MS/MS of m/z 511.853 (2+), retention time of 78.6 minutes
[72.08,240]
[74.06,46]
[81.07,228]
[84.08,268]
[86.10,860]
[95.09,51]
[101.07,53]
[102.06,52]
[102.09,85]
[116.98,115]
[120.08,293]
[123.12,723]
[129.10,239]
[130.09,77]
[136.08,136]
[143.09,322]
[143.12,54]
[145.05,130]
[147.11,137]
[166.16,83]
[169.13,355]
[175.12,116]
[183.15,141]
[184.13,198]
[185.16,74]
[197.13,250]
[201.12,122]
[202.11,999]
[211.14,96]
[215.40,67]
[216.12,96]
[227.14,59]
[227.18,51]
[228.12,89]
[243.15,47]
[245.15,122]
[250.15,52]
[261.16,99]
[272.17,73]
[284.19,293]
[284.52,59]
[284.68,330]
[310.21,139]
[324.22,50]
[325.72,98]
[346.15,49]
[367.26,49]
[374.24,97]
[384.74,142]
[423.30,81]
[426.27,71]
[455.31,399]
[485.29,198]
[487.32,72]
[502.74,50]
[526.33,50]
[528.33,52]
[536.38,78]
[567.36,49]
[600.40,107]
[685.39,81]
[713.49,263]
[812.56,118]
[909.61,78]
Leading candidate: VLPILRRR (85%)
Mods: none
Molecular formula: C46H87N17O9
Calculated mass: 1021.6873 Da
Share of listed intensity explained: 20%
Backbone bonds with an ion: 4 of 7
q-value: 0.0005
Observed mass: 1021.691 Da
Annotated peaks:
imm L/I 86.10
y5 713.49
imm V 72.08
b3 310.21
y1 175.12
y4 600.40
b4 423.30
b5 536.38
a2 185.16
y3 487.32

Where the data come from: The sample under study is from Ectocarpus siliculosus. Sample details: strain: Ec32; material: histones from isolated nuclei; extract: acid-extracted histones, SDS-PAGE gel band, protease digest. Enzymatic digestion was performed using trypsin. Fragment spectra were generated by HCD and measured on Q Exactive HF-X.